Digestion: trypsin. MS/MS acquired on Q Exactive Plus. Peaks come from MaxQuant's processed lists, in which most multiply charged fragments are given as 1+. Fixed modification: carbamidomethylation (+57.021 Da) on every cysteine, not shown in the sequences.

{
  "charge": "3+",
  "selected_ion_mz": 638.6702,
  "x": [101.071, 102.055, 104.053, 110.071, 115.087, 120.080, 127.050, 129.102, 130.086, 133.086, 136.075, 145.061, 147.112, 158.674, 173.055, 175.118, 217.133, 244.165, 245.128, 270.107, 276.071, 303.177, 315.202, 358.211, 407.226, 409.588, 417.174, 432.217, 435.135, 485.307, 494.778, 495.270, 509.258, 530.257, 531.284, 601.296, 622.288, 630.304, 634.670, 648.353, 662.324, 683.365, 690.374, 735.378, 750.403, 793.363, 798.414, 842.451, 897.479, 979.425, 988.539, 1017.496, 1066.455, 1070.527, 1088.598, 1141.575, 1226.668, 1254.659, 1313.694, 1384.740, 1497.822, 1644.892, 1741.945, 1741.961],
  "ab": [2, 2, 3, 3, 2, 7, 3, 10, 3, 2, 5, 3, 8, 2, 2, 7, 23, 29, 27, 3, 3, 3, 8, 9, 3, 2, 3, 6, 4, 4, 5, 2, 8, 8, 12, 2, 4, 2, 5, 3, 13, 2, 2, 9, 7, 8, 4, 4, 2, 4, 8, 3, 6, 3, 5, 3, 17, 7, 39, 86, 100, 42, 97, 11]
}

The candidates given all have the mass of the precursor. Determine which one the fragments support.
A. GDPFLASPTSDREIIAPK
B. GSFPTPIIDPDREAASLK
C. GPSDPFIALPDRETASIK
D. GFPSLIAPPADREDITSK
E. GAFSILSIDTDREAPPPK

Candidate A. Matched ions (b and y): 14 for A, 2 for B, 2 for C, 1 for D and 2 for E.

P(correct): 0.99
Annotated peaks: y1 (147.112) | y2 (244.165) | y3 (315.202) | y11 (1226.668) | y12 (1313.694) | y13 (1384.740) | y14 (1497.822) | y15 (1644.892) | y16 (1741.945) | b2 (173.055) | b3 (270.107) | b4 (417.174) | b5 (530.257) | b6 (601.296) | y1-H2O (129.102) | y1-NH3 (130.086) | y12-H2O++ (648.353) | a2 (145.061) | internal PF-CO (217.133) | internal PF (245.128) | internal PFL (358.211) | Imm-E (102.055) | Imm-F (120.080)